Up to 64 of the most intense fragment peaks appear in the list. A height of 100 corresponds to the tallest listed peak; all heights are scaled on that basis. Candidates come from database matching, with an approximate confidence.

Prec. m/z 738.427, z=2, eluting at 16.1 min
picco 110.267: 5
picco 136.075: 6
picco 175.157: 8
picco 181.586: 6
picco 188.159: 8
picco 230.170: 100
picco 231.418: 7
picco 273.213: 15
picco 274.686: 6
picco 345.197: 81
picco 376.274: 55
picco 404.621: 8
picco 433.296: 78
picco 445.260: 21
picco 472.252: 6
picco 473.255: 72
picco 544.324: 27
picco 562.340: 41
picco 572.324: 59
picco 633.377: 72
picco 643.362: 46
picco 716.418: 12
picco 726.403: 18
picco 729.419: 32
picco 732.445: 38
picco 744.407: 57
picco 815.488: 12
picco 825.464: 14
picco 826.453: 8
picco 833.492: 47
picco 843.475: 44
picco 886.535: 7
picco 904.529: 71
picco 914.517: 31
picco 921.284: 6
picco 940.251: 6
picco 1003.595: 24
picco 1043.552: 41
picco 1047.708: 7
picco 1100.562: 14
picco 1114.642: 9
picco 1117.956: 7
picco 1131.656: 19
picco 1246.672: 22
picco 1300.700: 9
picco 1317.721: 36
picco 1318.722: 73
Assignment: [+229.1629]-DQVATVAEGK[+229.1629]
Assignment confidence: 0.99
Calculated monoisotopic mass: 1474.8397 Da; Intensity explained: 80%; Bond coverage: 9 of 9
Fragment annotation: 376.274 y1+, 433.296 y2+, 562.340 y3+, 633.377 y4+, 732.445 y5+, 833.492 y6+, 904.529 y7+, 1003.595 y8+, 1131.656 y9+, 345.197 b1+, 473.255 b2+, 572.324 b3+, 643.362 b4+, 744.407 b5+, 843.475 b6+, 914.517 b7+, 1043.552 b8+, 815.488 y6-H2O+, 726.403 b5-H2O+, 825.464 b6-H2O+, 826.453 b6-NH3+, 445.260 a2+, 544.324 a3+, 716.418 a5+, 729.419 prec-H2O++, 230.170 cleaved tag

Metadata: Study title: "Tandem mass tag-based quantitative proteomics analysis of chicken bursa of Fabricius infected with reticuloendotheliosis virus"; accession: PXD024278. Sample source (organism): Gallus gallus. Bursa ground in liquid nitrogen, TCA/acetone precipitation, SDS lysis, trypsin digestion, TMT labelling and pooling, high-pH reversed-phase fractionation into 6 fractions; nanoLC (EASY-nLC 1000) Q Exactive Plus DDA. Recorded for this sample: strain: specific-pathogen-free chicken; material: bursa of Fabricius; fraction: 5. Proteolysis: trypsin. These are HCD spectra acquired on Q Exactive Plus.